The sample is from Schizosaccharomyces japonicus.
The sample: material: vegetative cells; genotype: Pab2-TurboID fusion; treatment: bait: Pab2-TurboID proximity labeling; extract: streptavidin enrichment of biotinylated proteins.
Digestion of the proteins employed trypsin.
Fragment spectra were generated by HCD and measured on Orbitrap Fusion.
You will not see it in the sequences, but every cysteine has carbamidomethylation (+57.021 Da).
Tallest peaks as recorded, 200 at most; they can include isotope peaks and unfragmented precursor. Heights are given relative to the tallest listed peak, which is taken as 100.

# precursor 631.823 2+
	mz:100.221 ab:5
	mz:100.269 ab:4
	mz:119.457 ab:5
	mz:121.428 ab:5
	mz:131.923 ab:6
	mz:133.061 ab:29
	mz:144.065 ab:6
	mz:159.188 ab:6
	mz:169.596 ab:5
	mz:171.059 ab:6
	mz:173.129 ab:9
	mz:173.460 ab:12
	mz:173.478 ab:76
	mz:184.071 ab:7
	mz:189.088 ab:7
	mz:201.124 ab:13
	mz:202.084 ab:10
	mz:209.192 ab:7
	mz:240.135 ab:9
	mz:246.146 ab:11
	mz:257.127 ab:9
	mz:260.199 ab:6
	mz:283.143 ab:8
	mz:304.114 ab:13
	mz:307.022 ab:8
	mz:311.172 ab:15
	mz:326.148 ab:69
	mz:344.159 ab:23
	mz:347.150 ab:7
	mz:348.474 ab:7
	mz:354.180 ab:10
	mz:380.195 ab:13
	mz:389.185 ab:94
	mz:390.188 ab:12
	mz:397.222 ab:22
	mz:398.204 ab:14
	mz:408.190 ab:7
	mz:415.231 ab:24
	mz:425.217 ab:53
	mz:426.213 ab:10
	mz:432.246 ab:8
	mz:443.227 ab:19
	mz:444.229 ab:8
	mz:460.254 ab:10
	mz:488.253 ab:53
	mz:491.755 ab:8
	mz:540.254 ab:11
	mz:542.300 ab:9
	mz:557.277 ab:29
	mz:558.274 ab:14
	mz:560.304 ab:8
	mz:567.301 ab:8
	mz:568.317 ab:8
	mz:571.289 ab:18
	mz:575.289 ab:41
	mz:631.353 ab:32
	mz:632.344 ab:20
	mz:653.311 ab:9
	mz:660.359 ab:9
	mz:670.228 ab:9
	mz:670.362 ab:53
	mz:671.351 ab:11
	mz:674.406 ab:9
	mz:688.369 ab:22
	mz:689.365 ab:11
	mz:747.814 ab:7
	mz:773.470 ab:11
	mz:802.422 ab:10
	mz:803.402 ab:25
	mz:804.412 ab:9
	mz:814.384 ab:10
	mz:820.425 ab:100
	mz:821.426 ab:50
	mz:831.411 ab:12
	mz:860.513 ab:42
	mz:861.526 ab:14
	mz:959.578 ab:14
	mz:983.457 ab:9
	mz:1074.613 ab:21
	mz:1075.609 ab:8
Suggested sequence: no confident match